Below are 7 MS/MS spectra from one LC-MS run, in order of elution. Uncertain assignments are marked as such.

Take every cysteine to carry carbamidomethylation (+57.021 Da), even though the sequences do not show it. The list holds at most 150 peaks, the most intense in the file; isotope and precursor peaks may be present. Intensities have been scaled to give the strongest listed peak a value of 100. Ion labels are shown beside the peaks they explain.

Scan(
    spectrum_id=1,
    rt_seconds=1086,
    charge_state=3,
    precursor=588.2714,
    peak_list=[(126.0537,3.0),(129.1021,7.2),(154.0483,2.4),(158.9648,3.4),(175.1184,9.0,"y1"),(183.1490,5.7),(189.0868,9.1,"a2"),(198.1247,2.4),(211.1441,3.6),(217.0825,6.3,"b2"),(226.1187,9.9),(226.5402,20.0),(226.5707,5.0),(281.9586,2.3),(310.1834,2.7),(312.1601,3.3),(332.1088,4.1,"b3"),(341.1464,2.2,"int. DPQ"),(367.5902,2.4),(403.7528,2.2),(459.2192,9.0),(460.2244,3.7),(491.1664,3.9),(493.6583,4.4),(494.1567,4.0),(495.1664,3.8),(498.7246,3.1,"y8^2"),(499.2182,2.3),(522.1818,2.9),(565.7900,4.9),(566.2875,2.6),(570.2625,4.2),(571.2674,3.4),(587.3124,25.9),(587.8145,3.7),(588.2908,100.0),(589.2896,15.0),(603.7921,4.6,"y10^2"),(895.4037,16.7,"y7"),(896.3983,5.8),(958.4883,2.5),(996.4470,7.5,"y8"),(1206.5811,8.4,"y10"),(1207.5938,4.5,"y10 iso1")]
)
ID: SEDPQPITPENENHR (90%)

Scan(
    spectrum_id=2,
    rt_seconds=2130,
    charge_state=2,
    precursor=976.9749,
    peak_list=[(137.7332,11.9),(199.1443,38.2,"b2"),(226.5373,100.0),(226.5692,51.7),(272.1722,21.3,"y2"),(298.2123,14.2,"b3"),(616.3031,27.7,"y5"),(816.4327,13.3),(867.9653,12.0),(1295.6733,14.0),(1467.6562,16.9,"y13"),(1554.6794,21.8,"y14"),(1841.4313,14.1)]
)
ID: VVVTSSCASVM[Oxidation]TVQSEPR (90%)

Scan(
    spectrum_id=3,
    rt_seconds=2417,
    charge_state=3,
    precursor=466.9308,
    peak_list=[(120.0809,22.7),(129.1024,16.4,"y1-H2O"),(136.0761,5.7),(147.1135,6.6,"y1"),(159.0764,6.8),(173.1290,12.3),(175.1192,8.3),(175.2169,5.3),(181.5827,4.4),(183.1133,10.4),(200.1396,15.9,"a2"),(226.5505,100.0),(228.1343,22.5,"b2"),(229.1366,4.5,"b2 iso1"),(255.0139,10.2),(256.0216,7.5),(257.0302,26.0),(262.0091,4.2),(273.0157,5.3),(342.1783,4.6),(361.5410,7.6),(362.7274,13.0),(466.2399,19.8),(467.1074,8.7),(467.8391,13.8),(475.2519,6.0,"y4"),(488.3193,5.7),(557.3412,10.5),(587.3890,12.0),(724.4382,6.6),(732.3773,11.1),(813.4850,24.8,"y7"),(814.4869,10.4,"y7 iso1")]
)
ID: INLNMPIKAEQK (90%)

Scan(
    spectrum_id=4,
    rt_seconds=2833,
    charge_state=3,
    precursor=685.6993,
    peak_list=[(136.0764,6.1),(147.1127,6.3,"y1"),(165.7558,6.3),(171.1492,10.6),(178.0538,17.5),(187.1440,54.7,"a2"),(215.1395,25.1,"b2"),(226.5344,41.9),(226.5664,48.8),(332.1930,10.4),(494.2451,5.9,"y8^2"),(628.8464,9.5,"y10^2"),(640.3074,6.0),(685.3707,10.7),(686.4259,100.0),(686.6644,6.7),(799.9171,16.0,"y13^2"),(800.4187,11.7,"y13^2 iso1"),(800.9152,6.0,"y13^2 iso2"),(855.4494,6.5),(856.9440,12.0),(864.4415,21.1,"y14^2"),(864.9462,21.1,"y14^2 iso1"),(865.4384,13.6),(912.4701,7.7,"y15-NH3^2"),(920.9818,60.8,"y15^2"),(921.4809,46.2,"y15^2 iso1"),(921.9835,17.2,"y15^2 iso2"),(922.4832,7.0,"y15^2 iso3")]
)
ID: TILENLDRIPNEENRTK (90%)

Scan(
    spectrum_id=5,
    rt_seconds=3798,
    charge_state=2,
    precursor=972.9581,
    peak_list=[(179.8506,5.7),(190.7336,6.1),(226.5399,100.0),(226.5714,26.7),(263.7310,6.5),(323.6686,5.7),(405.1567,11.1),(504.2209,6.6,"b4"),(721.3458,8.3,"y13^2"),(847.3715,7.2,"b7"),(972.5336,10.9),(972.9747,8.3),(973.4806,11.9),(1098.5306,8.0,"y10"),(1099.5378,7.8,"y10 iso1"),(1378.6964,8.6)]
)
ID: VPFCPM[Oxidation]VGSEVYSTEVK (60%)

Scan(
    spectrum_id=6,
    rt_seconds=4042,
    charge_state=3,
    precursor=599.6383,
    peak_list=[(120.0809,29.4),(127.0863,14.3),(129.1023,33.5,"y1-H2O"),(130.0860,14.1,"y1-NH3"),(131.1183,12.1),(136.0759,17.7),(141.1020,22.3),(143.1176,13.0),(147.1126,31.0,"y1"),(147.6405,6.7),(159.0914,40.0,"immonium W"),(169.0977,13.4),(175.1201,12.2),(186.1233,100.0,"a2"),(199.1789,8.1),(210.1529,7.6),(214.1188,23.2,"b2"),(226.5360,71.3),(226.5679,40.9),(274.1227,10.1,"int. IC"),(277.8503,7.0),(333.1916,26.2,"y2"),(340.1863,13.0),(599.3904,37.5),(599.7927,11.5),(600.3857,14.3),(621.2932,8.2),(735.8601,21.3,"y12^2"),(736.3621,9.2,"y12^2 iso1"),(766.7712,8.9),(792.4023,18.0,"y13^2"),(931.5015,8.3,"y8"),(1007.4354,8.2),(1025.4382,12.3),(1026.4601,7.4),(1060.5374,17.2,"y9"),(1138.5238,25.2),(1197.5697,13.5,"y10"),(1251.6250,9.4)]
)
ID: NVICIHEEDAGLLWK (99%)

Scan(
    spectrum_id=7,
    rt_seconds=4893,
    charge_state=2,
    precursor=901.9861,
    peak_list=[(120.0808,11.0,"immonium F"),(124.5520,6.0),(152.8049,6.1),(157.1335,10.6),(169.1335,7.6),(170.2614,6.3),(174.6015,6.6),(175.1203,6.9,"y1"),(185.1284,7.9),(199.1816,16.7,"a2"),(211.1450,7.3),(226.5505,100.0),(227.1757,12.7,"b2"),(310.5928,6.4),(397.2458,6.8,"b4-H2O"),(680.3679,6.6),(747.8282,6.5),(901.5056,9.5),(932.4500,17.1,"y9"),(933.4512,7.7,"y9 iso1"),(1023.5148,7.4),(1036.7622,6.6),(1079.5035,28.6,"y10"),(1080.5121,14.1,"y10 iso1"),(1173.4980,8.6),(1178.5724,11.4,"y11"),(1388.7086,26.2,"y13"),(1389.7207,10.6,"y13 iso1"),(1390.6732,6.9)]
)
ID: ILTSPLVFGDEIGSQAR (90%)

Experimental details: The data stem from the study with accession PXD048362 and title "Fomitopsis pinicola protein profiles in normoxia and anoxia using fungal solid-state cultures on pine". Sample from Fomitopsis pinicola. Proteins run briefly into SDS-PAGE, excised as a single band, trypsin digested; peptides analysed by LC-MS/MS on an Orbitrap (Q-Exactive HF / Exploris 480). Protein cleavage by trypsin. The measurements were made on Orbitrap Exploris 480.